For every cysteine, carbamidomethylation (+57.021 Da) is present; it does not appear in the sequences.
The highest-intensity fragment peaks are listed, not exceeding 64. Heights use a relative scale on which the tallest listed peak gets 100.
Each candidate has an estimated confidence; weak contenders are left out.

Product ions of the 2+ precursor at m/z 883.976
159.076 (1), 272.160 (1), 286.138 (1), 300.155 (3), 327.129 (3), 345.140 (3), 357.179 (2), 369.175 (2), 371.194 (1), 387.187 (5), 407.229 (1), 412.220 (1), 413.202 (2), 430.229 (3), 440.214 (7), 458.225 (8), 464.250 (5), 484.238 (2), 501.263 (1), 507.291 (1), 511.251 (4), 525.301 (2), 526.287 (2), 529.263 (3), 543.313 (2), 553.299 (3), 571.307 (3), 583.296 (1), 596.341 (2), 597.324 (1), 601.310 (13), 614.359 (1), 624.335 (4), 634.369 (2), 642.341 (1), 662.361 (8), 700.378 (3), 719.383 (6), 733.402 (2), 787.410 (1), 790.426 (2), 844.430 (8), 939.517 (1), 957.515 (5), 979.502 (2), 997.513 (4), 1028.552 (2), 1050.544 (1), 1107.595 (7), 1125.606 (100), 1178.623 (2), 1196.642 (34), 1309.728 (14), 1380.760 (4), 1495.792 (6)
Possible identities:
1) TGIDALAPALGSVHGPYK 99%
Modifications: none; Calculated mass: 1765.9363 Da; Intensity explained: 82%; Bond coverage: 14 of 17; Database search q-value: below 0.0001; Protein match: Fructose-bisphosphate aldolase (fba, P67477); Order not fixed by the main ion series: T1-G2, P16-K18
Peak labels:
159.076 1 b2+
272.160 1 b3+
286.138 1 int(GID)
300.155 3 int(IDA)
327.129 3 ?
345.140 3 ?
357.179 2 int(GIDA)
369.175 2 b4-H2O+
371.194 1 int(DALA)
387.187 5 b4+
407.229 1 y3+
412.220 1 ?
413.202 2 ?
430.229 3 a5+
440.214 7 b5-H2O+
458.225 8 b5+
464.250 5 y4+
484.238 2 ?
501.263 1 ?
507.291 1 ?
511.251 4 ?
525.301 2 int(PALGSV)
526.287 2 ?
529.263 3 ?
543.313 2 a6+
553.299 3 b6-H2O+
571.307 3 b6+
583.296 1 ?
596.341 2 ?
597.324 1 ?
601.310 13 y5+
614.359 1 ?
624.335 4 b7-H2O+
634.369 2 ?
642.341 1 b7+
662.361 8 ?
700.378 3 y6+
719.383 6 ?
733.402 2 ?
787.410 1 y7+
790.426 2 ?
844.430 8 y8+
939.517 1 ?
957.515 5 y9+
979.502 2 ?
997.513 4 ?
1028.552 2 y10+
1050.544 1 ?
1107.595 7 y11-H2O+
1125.606 100 y11+
1178.623 2 y12-H2O+
1196.642 34 y12+
1309.728 14 y13+
1380.760 4 y14+
1495.792 6 y15+

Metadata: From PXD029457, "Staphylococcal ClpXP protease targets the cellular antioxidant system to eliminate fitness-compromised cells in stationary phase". This sample is of Staphylococcus aureus origin. 100 µg protein reduced (DTT), alkylated (iodoacetamide), trypsin digested, C18 cleaned; 500 ng on 50 cm PepMap C18 nanoLC, 155 min gradient; Orbitrap Fusion Lumos DDA, HCD, MS1 120k, MS2 30k. The peptides result from digestion with trypsin. Acquisition instrument: Orbitrap Fusion Lumos.